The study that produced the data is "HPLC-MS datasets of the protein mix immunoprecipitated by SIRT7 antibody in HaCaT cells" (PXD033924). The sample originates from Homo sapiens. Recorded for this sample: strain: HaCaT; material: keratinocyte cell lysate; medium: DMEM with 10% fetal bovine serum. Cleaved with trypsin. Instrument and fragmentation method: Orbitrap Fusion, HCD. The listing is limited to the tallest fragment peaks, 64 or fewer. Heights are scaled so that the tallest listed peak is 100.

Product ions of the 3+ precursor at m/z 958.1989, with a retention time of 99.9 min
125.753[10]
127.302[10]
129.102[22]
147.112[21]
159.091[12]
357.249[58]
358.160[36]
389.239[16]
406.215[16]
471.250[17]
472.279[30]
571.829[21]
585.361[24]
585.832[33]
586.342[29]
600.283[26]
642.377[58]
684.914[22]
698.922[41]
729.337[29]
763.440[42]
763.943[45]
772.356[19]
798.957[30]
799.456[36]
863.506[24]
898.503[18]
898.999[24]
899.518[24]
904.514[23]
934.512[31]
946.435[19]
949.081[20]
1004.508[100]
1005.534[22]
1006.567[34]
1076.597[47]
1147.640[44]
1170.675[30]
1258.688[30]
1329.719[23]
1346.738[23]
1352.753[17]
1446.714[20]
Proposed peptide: KGIIRPGTAFELLEAQ(deam)AATGYVIDPIK (0.80); or KGIIRPGTAFELLEAQAATGYVIDPIK via the M+1 peak (0.15)
Deamidation and a 13C precursor both add about 1 Da.
Protein match: Plectin (PLEC, Q15149); Organism: Homo sapiens; Neutral mass: 2871.575 Da
Fragment ions (first sequence): 129.102 y1-H2O; 147.112 y1; 357.249 y3; 472.279 y4; 585.361 y5; 585.832 b11(2+); 642.377 b12(2+); 698.922 b13(2+); 763.440 b14(2+); 763.943 b14(2+) isotope; 798.957 b15(2+); 799.456 b15(2+) isotope; 898.999 b17(2+); 904.514 y8; 934.512 b18(2+); 1076.597 y10; 1147.640 y11; 1170.675 b11; 1258.688 b24(2+); 1329.719 y13-H2O